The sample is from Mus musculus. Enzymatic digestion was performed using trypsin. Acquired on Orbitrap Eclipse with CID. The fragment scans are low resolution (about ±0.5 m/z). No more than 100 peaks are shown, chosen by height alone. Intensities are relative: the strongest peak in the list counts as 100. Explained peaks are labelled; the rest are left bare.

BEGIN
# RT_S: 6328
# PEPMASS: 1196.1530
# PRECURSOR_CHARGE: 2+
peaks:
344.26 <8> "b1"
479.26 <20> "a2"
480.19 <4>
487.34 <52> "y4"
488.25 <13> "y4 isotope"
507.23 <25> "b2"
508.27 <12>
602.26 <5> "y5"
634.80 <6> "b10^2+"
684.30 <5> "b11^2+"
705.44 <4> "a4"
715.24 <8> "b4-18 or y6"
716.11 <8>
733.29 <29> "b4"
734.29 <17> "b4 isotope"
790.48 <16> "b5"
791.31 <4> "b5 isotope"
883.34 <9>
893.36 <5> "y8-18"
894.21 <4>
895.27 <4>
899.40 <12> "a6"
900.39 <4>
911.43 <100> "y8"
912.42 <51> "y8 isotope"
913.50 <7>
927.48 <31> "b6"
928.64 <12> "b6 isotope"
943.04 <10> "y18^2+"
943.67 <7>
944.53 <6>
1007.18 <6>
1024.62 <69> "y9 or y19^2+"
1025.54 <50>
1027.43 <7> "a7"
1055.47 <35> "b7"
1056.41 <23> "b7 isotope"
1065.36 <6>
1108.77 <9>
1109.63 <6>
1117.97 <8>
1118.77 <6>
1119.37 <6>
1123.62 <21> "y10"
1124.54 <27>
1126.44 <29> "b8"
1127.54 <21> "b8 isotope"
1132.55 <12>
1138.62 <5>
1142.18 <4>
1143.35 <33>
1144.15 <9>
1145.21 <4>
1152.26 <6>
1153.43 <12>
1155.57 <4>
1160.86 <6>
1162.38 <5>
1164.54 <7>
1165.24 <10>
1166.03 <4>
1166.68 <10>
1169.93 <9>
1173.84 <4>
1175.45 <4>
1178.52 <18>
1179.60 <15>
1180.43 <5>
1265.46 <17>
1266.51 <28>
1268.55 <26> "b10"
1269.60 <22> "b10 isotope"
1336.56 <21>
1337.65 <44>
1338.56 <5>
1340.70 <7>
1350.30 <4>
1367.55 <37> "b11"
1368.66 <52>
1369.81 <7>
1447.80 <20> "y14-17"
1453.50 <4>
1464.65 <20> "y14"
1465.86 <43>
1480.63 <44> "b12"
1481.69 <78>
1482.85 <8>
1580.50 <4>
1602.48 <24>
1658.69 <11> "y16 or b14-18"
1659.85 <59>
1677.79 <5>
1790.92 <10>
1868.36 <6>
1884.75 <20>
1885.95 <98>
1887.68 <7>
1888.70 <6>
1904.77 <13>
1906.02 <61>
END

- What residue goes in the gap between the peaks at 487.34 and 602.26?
  The residue mass of aspartate (D) is 115.03, which matches the gap of 114.92.

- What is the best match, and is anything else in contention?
  [+229.1629]-NYPEGHQAAAVLPVLDLAQR (99%)

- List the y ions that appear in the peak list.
  y4, y5, y8, y10, y14 and y18.

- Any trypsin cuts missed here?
  There are none.